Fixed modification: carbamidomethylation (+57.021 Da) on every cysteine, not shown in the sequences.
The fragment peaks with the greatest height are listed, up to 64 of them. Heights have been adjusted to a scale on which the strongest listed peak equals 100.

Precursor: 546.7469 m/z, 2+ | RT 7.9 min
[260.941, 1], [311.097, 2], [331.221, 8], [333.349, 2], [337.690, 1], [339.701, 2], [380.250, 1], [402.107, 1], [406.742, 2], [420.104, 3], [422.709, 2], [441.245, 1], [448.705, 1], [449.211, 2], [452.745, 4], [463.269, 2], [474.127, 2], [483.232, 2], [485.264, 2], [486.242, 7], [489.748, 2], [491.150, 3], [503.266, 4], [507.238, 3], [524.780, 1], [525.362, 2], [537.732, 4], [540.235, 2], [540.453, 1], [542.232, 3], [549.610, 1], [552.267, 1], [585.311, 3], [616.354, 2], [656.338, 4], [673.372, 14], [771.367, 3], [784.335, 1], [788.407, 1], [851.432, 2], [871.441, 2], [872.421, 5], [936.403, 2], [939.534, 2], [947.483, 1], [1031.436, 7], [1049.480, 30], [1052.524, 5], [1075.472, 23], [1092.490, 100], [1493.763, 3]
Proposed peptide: (carb)-CTDAVGDRR
Confidence: probable, 90%
Also possible: none
Elemental formula: C40H69N17O17S; Monoisotopic mass: 1091.4778 Da; Explained intensity: 21%; Backbone bonds with an ion: 5 of 8; Protein: Complement component C9 (C9, P02748); Taxon: Homo sapiens
Explained peaks: 331.221 (y2) | 503.266 (y4) | 673.372 (y6) | 788.407 (y7) | 491.150 (b4) | 485.264 (y4-H2O) | 486.242 (y4-NH3) | 585.311 (y5-NH3) | 656.338 (y6-NH3) | 771.367 (y7-NH3) | 871.441 (y8-H2O) | 872.421 (y8-NH3) | 402.107 (b3-H2O) | 537.732 (prec-H2O^2)

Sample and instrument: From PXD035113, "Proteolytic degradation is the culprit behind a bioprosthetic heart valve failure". Derived from Homo sapiens. Digestion of the proteins employed trypsin. Instrument used: maXis.